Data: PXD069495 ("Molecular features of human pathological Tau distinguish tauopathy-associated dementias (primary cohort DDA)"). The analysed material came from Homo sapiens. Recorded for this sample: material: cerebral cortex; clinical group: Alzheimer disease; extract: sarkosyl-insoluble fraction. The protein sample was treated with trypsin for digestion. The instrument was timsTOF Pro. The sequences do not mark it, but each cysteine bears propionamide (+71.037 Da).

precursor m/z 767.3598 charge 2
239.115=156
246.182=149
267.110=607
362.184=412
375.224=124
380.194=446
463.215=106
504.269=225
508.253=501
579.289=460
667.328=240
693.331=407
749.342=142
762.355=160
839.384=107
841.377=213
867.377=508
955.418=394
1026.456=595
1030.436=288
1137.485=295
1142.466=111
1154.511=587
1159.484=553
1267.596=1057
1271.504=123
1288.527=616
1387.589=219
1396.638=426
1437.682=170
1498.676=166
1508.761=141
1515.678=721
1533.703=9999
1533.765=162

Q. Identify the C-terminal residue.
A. K (lysine).

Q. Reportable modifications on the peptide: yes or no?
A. No, none to report.

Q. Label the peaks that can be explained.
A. 246.18 (y2 +VK), 375.22 (y3 +E), 504.27 (y4 +E), 667.33 (y5 +Y), 841.38 (y6 +C), 955.42 (y7 +N), 1026.46 (y8 +A), 1154.51 (y9 +Q), 1267.60 (y10 +L), 1396.64 (y11 +E), 267.11 (b2 +HE), 380.19 (b3 +L), 508.25 (b4 +Q), 579.29 (b5 +A), 693.33 (b6 +N), 867.38 (b7 +C), 1030.44 (b8 +Y), 1159.48 (b9 +E), 1288.53 (b10 +E), 1387.59 (b11 +V), 1137.49 (y9-NH3), 362.18 (b3-H2O), 1142.47 (b9-NH3), 1271.50 (b10-NH3), 239.12 (a2), 839.38 (a7), 1533.70 (parent)

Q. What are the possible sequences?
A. HELQANCYEEVK (confident, 99%)

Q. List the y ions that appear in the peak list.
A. y2, y3, y4, y5, y6, y7, y8, y9, y10 and y11.

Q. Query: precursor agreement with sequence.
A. The calculated m/z equals 767.3537; accordingly, the error equals +7.9 ppm.

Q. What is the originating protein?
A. Cofilin-1 (CFL1, P23528), residues 133 to 144.

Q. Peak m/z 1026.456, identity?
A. It is y8 at m/z 1026.456: the last 8 residues (ANCYEEVK), charge 1+.